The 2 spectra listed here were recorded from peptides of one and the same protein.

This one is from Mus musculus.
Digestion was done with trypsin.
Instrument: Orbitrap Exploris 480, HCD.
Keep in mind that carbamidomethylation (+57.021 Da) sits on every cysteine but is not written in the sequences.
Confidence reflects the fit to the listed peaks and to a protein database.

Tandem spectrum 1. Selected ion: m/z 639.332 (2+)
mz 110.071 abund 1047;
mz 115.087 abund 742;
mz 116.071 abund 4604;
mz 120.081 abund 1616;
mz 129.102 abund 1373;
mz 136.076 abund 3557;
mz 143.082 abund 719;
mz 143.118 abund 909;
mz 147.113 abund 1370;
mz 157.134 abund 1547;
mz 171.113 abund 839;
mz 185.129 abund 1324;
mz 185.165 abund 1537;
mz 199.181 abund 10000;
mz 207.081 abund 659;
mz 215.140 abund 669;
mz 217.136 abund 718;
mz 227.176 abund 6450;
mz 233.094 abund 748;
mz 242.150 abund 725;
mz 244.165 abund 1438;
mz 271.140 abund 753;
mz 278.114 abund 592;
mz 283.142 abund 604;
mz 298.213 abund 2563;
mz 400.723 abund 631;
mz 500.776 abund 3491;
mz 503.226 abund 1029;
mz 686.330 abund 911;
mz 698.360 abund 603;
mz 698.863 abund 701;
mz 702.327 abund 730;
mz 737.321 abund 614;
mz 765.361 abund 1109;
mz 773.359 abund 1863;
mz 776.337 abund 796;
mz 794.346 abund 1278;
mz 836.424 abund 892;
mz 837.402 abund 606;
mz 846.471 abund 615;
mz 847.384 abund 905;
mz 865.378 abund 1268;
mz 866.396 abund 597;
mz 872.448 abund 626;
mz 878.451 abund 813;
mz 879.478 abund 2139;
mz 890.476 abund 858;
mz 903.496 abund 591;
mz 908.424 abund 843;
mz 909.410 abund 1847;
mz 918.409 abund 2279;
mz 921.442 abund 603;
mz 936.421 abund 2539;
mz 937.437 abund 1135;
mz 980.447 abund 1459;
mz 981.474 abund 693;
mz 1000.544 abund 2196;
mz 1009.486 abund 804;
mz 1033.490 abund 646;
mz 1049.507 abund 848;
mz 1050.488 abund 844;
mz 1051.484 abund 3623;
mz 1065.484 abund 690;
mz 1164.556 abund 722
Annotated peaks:
110.071: imm H
115.087: int(AA-CO)
116.071: y_1
120.081: imm F
136.076: imm Y
143.082: int(AA)
157.134: int(LA-CO)
185.129: int(LA)
199.181: a_2
227.176: b_2
298.213: b_3
503.226: y_4
909.410: y_8
980.447: y_9
1051.484: y_10
Candidates, best first:
#1 LLAAGTFTHSYP, 99%

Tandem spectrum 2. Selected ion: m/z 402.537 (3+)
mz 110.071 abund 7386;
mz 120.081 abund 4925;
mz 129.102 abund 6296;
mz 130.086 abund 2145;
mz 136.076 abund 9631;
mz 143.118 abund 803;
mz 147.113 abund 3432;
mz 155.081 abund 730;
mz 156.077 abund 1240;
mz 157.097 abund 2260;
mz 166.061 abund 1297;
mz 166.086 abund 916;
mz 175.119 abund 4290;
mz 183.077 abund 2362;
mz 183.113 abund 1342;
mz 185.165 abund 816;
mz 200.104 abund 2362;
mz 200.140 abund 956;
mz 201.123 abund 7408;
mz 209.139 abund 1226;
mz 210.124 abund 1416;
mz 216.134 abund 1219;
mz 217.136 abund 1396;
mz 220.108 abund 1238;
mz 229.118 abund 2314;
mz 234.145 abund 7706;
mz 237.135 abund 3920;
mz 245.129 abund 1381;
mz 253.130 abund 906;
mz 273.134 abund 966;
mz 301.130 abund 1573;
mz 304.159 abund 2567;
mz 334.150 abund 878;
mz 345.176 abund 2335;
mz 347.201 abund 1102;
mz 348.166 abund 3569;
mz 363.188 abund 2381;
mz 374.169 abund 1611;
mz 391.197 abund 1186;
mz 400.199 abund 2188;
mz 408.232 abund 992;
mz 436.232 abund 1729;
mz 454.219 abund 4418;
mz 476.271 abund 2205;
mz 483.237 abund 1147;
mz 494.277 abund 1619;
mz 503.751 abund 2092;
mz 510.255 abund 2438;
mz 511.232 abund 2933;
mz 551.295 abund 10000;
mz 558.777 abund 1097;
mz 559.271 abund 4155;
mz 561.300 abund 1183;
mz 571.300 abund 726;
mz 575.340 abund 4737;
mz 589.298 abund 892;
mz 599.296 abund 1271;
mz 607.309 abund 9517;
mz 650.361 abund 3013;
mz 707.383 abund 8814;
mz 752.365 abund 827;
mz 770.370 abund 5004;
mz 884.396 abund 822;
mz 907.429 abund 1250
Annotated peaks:
110.071: imm H
120.081: imm F
129.102: y_1-H2O
130.086: y_1-NH3
136.076: imm Y
147.113: y_1
183.077: b_2-NH3
200.104: b_2
209.139: int(VH-CO)
216.134: y_2-H2O
217.136: int(PF-CO)
234.145: y_2
237.135: int(VH)
245.129: int(PF)
273.134: int(HY-CO)
301.130: int(HY)
304.159: y_5++
345.176: y_3-H2O
363.188: y_3
374.169: int(PFE)
400.199: int(VHY)
436.232: b_4
454.219: y_7++
503.751: y_8++
510.255: y_4
558.777: y_9-H2O++
559.271: y_9-NH3++
571.300: a_5
589.298: y_5-H2O
599.296: b_5
607.309: y_5
752.365: y_6-H2O
770.370: y_6
907.429: y_7
Candidates, best first:
#1 AQVHYPFESK, 99%

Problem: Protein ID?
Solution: Isoleucine--tRNA ligase, cytoplasmic (Iars1, Q8BU30).

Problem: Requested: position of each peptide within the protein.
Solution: LLAAGTFTHSYP (387-398), AQVHYPFESK (536-545).

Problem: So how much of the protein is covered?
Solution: 2% (22 of 1262 residues).